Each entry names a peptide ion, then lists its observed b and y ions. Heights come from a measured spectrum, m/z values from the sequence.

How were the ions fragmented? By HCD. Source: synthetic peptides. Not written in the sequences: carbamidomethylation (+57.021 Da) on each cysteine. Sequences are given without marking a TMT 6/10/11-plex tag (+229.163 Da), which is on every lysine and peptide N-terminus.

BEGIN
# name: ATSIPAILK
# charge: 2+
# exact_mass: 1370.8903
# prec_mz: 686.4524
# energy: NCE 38
#m/z Intensität Zuordnung
301.2073 25 b1
376.2757 47 y1
385.7705 2 y5++
402.2550 20 b2
489.2870 72 b3
489.3598 25 y2
602.3711 60 b4
673.4810 7 y4
699.4238 2 b5
770.5338 100 y5
883.5450 12 b7
970.6498 5 y7
996.6291 5 b8
1071.6975 7 y8
END

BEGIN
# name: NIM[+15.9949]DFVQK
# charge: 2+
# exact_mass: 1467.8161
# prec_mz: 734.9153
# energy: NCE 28
#m/z Intensität Zuordnung
344.2131 44 b1
376.2757 51 y1
457.2972 44 b2
504.3343 36 y2
603.4027 20 y3
604.3326 12 b3
719.3596 66 b4
750.4711 100 y4
865.4981 17 y5
965.4964 15 b6
1012.5335 12 y6
1093.5549 7 b7
1125.6176 8 y7
END

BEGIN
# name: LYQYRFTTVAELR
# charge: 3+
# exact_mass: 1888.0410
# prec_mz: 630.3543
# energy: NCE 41
#m/z Intensität Zuordnung
175.1190 67 y1
288.2030 6 y2
343.2543 27 b1
417.2456 2 y3
488.2827 7 y4
506.3176 43 b2
546.8116 5 y9++
550.8082 2 b6++
587.3511 5 y5
628.3433 11 y10++
634.3762 100 b3
688.3988 6 y6
692.3726 3 y11++
773.9042 6 y12++
789.4465 7 y7
797.4395 53 b4
857.9719 3 b12++
936.5149 3 y8
1092.6160 2 y9
1100.6090 2 b6
END

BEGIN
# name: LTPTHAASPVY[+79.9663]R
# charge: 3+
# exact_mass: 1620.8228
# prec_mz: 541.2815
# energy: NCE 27
#m/z Intensität Zuordnung
175.1190 12 y1
307.6385 3 y4++
343.2543 3 b1
351.1545 6 y5++
390.2343 88 b5++
425.7528 100 b6++
444.3019 5 b2
461.2714 71 b7++
490.7211 23 y8++
504.7874 45 b8++
517.2170 6 y3
602.8480 2 b10++
614.2698 46 y4
642.4024 44 b4
701.3018 42 y5
772.3389 51 y6
779.4613 3 b5
843.3760 37 y7
END

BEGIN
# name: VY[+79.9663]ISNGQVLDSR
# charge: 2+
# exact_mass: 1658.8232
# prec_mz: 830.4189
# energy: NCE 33
#m/z Intensität Zuordnung
175.1190 9 y1
262.1510 100 y2
329.2386 17 b1
377.1779 7 y3
490.2620 4 y4
572.2683 9 b2
589.3304 4 y5
685.3524 10 b3
717.3890 2 y6
774.4105 6 y7
886.4273 5 b5
888.4534 2 y8
943.4488 5 b6
975.4854 8 y9
1071.5073 9 b7
1088.5695 5 y10
1170.5758 7 b8
1283.6598 3 b9
1331.5991 7 y11
1398.6868 21 b10
END

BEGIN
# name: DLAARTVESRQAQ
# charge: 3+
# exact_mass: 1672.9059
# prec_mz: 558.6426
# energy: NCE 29
#m/z Intensität Zuordnung
147.0764 46 y1
218.1135 19 y2
345.1971 58 b1
378.7319 56 b5++
429.2558 11 b6++
458.2812 18 b2
478.7899 11 b7++
502.2732 6 y4
529.3184 49 b3
543.3113 100 b8++
573.3047 6 y10++
586.8273 9 b9++
589.3052 64 y5
600.3555 20 b4
608.8233 4 y11++
664.8778 27 b10++
665.3653 93 y12++
718.3478 33 y6
817.4163 13 y7
918.4639 24 y8
END

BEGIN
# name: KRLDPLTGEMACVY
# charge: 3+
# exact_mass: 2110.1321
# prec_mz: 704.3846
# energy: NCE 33
#m/z Intensität Zuordnung
182.0812 36 y1
281.1496 20 y2
294.2177 2 b1++
441.1802 5 y3
486.3238 86 b4++
587.4281 2 b1
591.3922 7 b6++
641.9160 5 b7++
670.4268 8 b8++
734.9481 100 b9++
800.4683 64 b10++
835.9868 73 b11++
916.0021 26 b12++
965.5364 5 b13++
971.6402 16 b4
END

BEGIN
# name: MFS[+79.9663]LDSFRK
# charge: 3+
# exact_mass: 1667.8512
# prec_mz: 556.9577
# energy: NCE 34
#m/z Intensität Zuordnung
340.2263 3 y3++
361.2107 6 b1
376.2757 14 y1
383.7423 100 y4++
441.2558 3 y5++
497.7978 14 y6++
903.3885 1 b5
END

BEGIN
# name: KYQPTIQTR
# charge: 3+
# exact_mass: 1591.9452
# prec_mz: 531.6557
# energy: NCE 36
#m/z Intensität Zuordnung
175.1190 31 y1
276.1666 9 y2
294.2177 16 b1++
358.2085 3 y6++
375.7494 19 b2++
404.2252 6 y3
439.7787 72 b3++
488.3050 4 b4++
517.3093 25 y4
538.8289 59 b5++
587.4281 7 b1
595.3709 32 b6++
618.3569 14 y5
659.4002 22 b7++
715.4097 100 y6
750.4915 5 b2
843.4683 14 y7
878.5500 7 b3
1006.5316 31 y8
END